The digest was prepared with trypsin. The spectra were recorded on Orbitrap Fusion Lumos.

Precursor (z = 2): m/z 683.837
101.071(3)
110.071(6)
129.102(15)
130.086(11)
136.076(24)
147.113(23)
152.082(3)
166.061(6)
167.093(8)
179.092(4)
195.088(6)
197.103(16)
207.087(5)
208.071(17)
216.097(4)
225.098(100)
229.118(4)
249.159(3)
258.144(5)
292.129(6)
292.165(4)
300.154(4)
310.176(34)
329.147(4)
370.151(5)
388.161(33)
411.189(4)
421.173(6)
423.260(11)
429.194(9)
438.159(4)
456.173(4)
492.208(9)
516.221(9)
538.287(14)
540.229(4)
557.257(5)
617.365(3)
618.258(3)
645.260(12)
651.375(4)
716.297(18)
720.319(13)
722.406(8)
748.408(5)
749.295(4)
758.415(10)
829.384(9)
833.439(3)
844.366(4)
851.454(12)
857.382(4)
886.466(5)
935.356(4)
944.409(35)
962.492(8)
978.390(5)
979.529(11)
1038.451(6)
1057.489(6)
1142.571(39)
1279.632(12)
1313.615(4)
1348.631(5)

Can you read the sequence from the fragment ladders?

The precursor at m/z 683.837, charge 2+, has a neutral mass of 1365.659 Da.

y series, read from the C-terminus, starting from water plus a proton (19.018):
y1 147.113: +128.095 = K
y2 310.176: +163.063 = Y
y3 423.260: +113.084 = L/I
y4 538.287: +115.027 = D
y5 651.375: +113.088 = L/I
y6 722.406: +71.031 = A
y7 851.454: +129.048 = E
y9 1142.571: +291.117 = a gap consistent with Q + Y
y10 1279.632: +137.061 = H
From the end of the y ladder to the whole peptide (MH+): 87.03 = S

b series read N-terminus first; origin at a proton (1.007):
b2 225.098: +224.091 = a gap consistent with H + S
b3 388.161: +163.063 = Y
b4 516.221: +128.060 = Q
b5 645.260: +129.039 = E
b6 716.297: +71.037 = A
b7 829.384: +113.087 = L/I
b8 944.409: +115.025 = D
b9 1057.489: +113.080 = L/I
Last b -> MH+ - H2O (whole peptide): 291.17 = a gap consistent with K + Y

The match is the peptide SHYQEAIDIYK. Its calculated mass is 1365.656 Da. Note that the steps do not separate L from I.

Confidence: 99%
Annotated peaks:
  101.071 imm Q
  110.071 imm H
  129.102 y1-H2O
  130.086 y1-NH3
  136.076 imm Y
  147.113 y1
  197.103 a2
  207.087 b2-H2O
  225.098 b2
  229.118 int. ID
  292.129 int. YQ
  292.165 y2-H2O
  300.154 int. AID
  310.176 y2
  329.147 int. QEA
  370.151 b3-H2O
  388.161 b3
  421.173 int. YQE
  423.260 y3
  429.194 int. EAID
  492.208 int. YQEA
  516.221 b4
  538.287 y4
  645.260 b5
  651.375 y5
  716.297 b6
  722.406 y6
  829.384 b7
  833.439 y7-H2O
  851.454 y7
  944.409 b8
  962.492 y8-NH3
  1057.489 b9
  1142.571 y9
  1279.632 y10